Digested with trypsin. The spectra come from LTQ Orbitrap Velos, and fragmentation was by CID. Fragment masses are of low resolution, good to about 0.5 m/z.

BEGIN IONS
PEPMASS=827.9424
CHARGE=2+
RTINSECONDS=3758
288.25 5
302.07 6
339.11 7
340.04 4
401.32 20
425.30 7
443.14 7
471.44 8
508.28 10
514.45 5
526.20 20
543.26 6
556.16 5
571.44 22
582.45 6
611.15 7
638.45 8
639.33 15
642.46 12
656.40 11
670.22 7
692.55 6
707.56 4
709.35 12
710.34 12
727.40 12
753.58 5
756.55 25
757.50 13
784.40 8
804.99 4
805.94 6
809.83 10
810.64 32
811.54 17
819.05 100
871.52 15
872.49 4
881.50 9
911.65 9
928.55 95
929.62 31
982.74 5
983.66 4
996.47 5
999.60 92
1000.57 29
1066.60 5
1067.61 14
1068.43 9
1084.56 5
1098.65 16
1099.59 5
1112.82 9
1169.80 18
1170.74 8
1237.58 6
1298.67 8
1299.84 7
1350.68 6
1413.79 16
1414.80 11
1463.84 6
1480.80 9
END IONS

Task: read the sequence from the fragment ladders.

The 2+ precursor at m/z 827.9424 corresponds to a neutral mass of 1653.870 Da.

y series, read from the C-terminus, starting from water plus a proton (19.018):
y2 288.25: +269.23 = a gap that could be L/I + R
y3 401.32: +113.07 = L/I
y4 514.45: +113.13 = L/I
y5 571.44: +56.99 = G
y6 642.46: +71.02 = A
y7 756.55: +114.09 = N
y8 871.52: +114.97 = D
y9 928.55: +57.03 = G
y10 999.60: +71.05 = A
y11 1112.82: +113.22 = L/I
y12 1169.80: +56.98 = G
y13 1298.67: +128.87 = E
y14 1413.79: +115.12 = D
Interval from the last y ion to the full peptide (MH+): 241.09 = a gap that could be K/Q + L/I

b ladder, starting at 1.007 for a proton, read from the N-terminus:
b(n) 543.26: +542.25 = an unread stretch
b(n) 656.40: +113.14 = L/I
b(n) 727.40: +71.00 = A
b(n) 784.40: +57.00 = G
b(n) 1084.56: +300.16 = a gap that could be H + Y, or N + W
b(n) 1480.80: +396.24 = an unread stretch
Subtracting water and the last b ion from MH+: 156.07 = R

Given the precursor mass, the b ion at 1480.80 and the y ion at 288.25 break bonds that are 113.17 apart: L/I

These steps get as far as <gap 241.09>DEGLAGDNAGLLLR, leaving the gaps open. L stands for leucine or isoleucine, which have the same mass.

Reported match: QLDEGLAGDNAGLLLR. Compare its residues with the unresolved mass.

Gap 241.09 -> QL (241.143)
Total: 1653.869 Da calculated, 1653.870 Da from the precursor.

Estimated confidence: 99%
Peak assignments: 819.05 is prec-H2O++; 928.55 is y9+; 999.60 is y10+; 929.62 is y9+ iso1; 1000.57 is y10+ iso1; 756.55 is y7+; 571.44 is y5+; 526.20 is b5-NH3+; 401.32 is y3+; 1169.80 is y12+; 1413.79 is y14+; 871.52 is y8+; 639.33 is b6-NH3+; 757.50 is y7+ iso1; 710.34 is b7-NH3+; 709.35 is b7-H2O+; 642.46 is y6+; 727.40 is b7+; 1414.80 is y14+ iso1; 656.40 is b6+; 881.50 is b9-H2O+; 1112.82 is y11+; 1480.80 is b15+; 638.45 is b6-H2O+; 784.40 is b8+; 1170.74 is y12+ iso1; 1298.67 is y13+; 1299.84 is y13+ iso1; 339.11 is b3-H2O+; 1237.58 is b13-NH3+; 1350.68 is b14-NH3+; 543.26 is b5+; 1463.84 is b15-NH3+; 1084.56 is b11+; 514.45 is y4+; 1066.60 is b11-H2O+; 288.25 is y2+; 996.47 is b10-NH3+; 707.56 is y14++; 872.49 is y8+ iso1